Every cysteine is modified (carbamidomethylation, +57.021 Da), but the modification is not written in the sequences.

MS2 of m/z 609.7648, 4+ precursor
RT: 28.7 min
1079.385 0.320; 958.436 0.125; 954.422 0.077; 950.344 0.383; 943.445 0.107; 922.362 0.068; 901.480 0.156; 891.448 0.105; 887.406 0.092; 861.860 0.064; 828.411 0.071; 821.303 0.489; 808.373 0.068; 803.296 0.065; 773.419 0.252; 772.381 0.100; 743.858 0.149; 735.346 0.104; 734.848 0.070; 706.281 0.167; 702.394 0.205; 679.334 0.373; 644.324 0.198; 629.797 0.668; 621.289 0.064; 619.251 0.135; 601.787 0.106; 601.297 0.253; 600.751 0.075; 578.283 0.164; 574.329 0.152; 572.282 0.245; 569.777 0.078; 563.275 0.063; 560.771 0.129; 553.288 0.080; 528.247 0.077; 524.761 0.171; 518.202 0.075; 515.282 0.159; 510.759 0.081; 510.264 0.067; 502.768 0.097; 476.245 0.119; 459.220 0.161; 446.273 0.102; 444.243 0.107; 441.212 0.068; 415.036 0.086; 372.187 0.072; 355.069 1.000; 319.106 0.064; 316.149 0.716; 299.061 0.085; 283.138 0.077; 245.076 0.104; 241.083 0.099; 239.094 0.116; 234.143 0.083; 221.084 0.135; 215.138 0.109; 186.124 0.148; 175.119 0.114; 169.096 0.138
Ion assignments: 316.15 y3 +PAE; 444.24 y4 +K; 515.28 y5 +A; 644.32 y6 +E; 772.38 y8 +GA; 887.41 y9 +D; 958.44 y10 +A; 572.28 y12(2+) +GK; 629.80 y13(2+) +D; 679.33 y14(2+) +V; 743.86 y15(2+) +E; 808.37 y16(2+) +E; 186.12 b2 +KG; 459.22 b5 +TGD; 619.25 b6 +C; 706.28 b7 +S; 821.30 b8 +D; 950.34 b9 +E; 1079.39 b10 +E; 563.28 y12-H2O(2+); 621.29 y13-NH3(2+); 734.85 y15-H2O(2+); 735.35 y15-NH3(2+); 169.10 b2-NH3; 441.21 b5-H2O; 803.30 b8-H2O; 245.08 internal-DE; 372.19 internal-DGKA
Rank 1: KGTGDCSDEEVDGKADGAEAKPAE, probability 0.99
Explained intensity: 53%; Observed mass: 2435.030 Da; Order taken from the database: K1-G2, T3-D5, G13-K14, G17-A18, P22-E24

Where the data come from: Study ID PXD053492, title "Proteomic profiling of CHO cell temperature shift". The sample was obtained from Cricetulus griseus. Experimental condition: strain: CHO-K1 (monoclonal antibody producing); material: cells; medium: SFM-II; treatment: temperature shift to 31 °C. Digestion: trypsin. How were the spectra acquired? On Orbitrap Eclipse, using HCD.